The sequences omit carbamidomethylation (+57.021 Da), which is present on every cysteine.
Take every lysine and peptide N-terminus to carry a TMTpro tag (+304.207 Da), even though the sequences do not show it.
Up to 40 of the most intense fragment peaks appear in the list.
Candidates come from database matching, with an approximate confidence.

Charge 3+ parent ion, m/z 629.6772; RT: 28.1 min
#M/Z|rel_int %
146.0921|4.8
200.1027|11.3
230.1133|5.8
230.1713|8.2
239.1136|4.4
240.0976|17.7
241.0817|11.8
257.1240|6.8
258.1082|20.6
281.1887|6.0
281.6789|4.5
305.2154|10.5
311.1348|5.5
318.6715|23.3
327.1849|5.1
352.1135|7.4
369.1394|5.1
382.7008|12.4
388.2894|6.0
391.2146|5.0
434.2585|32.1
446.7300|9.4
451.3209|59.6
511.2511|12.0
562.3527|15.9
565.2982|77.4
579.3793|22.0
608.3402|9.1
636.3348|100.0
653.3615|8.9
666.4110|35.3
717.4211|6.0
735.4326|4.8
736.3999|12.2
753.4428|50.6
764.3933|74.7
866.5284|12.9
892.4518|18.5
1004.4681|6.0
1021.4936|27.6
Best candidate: EMAQQELSSQK, 99%
Mods: only the fixed ones
Molecular formula: C67[13C]14H137N17[15N]4O27S
Error: +1.8 ppm
Matched intensity: 82%
Protein match: Kinesin-like protein KIF14 (KIF14, Q15058)
Taxon: Homo sapiens
Residues the ladder does not order: none
Assigned peaks:
internal AQ 200.1027
internal QE-28 230.1133
internal QE-18 240.0976
internal QQ 257.1240
internal QE 258.1082
y2-17^2+ 281.6789
intact tag 305.2154
b1 434.2585
y1 451.3209
y2-17 562.3527
b2 565.2982
y2 579.3793
a3 608.3402
b3 636.3348
y3 666.4110
y4-18 735.4326
a4 736.3999
y4 753.4428
b4 764.3933
y5 866.5284
b5 892.4518
b6-17 1004.4681
b6 1021.4936

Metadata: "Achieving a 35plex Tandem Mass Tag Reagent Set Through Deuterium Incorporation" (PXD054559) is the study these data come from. Species of origin: Homo sapiens. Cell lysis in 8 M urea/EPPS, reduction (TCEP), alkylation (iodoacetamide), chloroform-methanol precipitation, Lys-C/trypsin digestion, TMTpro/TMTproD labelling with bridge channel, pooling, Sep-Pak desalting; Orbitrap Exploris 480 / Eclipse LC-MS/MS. Recorded for this sample: material: cells. Cleaved with trypsin. Fragmentation was carried out by HCD.